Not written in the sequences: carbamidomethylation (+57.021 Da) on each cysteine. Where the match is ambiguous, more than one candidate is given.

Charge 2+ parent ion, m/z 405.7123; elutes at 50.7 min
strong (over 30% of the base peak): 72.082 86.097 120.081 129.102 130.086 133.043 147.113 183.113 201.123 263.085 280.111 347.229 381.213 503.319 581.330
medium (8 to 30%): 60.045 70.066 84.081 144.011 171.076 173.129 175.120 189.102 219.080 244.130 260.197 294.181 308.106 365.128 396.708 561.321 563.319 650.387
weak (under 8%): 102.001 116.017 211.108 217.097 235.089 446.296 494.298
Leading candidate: CFGVSLK
Confidence in the match: almost certain
Elemental formula: C36H59N9O10S; Monoisotopic mass: 809.4106 Da; Precursor error: -0.6 ppm; Bonds covered: 6 of 6; Residues the ladder does not order: none
Marked peaks: {"60.045": "immonium S", "72.082": "immonium V", "84.081": "immonium K-NH3", "86.097": "immonium L/I", "120.081": "immonium F", "129.102": "y1-H2O", "130.086": "y1-NH3", "133.043": "a1", "147.113": "y1", "173.129": "internal SL-CO", "183.113": "internal SL-H2O", "201.123": "internal SL", "244.130": "internal GVS", "260.197": "y2", "280.111": "a2", "308.106": "b2", "347.229": "y3", "365.128": "b3", "396.708": "p-H2O^2", "446.296": "y4", "503.319": "y5", "650.387": "y6"}

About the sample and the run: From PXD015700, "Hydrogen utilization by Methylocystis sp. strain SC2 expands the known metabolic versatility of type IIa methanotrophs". Organism: Methylocystis hydrogenophila. The sample: strain: SC2; material: cells. The digest was prepared with trypsin. Instrument = Q Exactive.